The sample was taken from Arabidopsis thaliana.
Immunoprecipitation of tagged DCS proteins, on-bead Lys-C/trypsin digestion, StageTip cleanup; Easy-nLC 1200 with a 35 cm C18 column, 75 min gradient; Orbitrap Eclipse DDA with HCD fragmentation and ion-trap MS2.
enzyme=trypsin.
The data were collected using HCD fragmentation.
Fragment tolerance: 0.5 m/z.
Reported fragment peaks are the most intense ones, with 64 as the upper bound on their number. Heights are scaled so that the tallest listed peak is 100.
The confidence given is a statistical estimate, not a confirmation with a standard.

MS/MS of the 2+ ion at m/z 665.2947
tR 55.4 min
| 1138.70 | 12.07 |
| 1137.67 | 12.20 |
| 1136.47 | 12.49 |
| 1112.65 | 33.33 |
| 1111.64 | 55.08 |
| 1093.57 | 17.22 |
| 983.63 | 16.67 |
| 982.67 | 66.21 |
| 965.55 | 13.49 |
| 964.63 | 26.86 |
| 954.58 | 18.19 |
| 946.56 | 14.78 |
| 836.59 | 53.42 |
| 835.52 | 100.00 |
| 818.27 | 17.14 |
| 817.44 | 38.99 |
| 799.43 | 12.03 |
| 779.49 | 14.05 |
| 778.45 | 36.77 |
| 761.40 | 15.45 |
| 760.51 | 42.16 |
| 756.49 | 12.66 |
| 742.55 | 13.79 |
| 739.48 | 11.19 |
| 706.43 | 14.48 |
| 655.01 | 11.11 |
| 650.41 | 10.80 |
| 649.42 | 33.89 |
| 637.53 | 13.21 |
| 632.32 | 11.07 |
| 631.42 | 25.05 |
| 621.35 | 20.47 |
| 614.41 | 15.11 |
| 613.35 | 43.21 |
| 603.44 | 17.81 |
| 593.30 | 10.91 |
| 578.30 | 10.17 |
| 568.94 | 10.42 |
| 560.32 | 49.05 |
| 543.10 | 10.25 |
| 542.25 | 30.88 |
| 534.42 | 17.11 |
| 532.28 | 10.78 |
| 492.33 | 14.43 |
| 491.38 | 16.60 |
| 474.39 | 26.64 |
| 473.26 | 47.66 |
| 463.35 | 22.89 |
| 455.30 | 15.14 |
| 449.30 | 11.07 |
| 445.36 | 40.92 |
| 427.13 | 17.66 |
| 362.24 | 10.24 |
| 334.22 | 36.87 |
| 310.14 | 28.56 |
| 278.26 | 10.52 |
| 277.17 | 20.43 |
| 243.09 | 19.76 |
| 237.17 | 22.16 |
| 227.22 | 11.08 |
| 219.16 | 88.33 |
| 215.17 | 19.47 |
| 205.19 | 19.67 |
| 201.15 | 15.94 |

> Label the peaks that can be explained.
y2 = 219.16; b2 = 227.22; a4 = 463.35; b4-H2O = 473.26; b4 = 491.38; y5-H2O = 534.42; b5-H2O = 560.32; b5 = 578.30; b6-H2O = 631.42; b6-H2O isotope = 632.32; b6 = 649.42; b6 isotope = 650.41; b7 = 778.45; b7 isotope = 779.49; b8-H2O = 817.44; b8-H2O isotope = 818.27; b8 = 835.52; b8 isotope = 836.59; a9 = 954.58; b9-H2O = 964.63; b9-H2O isotope = 965.55; b9 = 982.67; b9 isotope = 983.63; b10-H2O = 1093.57; b10 = 1111.64; b10 isotope = 1112.65

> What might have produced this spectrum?
EPTYSAEGFELS
Confidence: confident

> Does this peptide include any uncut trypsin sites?
Missed cleavages: none.

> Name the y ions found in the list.
y2.

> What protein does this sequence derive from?
Protochlorophyllide reductase B, chloroplastic (PORB, P21218), residues 183 to 194; it is shared, with other genes numbering 1.

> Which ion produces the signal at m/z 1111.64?
m/z 1111.64 is labelled b10, which refers to the first 10 residues (EPTYSAEGFE), charge 1+.